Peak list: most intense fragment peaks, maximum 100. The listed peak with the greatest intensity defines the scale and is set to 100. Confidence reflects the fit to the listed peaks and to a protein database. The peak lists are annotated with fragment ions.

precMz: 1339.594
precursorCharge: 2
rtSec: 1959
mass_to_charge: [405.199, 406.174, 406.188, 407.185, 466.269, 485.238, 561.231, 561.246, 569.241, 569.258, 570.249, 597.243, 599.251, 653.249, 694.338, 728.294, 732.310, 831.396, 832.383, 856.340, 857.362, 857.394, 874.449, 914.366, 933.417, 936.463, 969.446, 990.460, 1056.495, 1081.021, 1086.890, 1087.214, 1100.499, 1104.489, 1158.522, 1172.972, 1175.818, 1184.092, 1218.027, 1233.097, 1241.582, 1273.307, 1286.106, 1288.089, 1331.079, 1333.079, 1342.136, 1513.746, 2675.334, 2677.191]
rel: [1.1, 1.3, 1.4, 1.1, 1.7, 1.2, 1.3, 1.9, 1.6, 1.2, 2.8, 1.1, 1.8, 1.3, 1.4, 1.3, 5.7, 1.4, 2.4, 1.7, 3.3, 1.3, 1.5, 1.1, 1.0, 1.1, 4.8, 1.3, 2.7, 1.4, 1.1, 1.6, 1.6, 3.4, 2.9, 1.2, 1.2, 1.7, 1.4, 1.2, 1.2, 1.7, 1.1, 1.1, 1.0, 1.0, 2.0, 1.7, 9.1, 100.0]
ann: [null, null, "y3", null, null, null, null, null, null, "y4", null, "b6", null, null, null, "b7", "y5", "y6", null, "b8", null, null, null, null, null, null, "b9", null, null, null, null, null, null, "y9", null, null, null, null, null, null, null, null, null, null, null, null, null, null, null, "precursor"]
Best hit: SSSTAYMQLSSLTSEDSAVYYC(cam)AR via the M+1 peak
Confidence: about even
Could also be: SSSTAYMELSSLTSEDSAVYYC(cam)AR - about even
More than one sequence is compatible with the scan.
Observed mass: 2677.173 Da (M+1 peak)

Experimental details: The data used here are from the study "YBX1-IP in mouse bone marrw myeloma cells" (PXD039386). Species sampled: Mus musculus. The sample: material: bone marrow myeloma cells; treatment: immunoprecipitation with anti-YBX1 antibody; extract: YBX1 immunoprecipitate, in-gel trypsin digest. Cleavage enzyme: trypsin. How were the spectra acquired? On Q Exactive HF, using CID.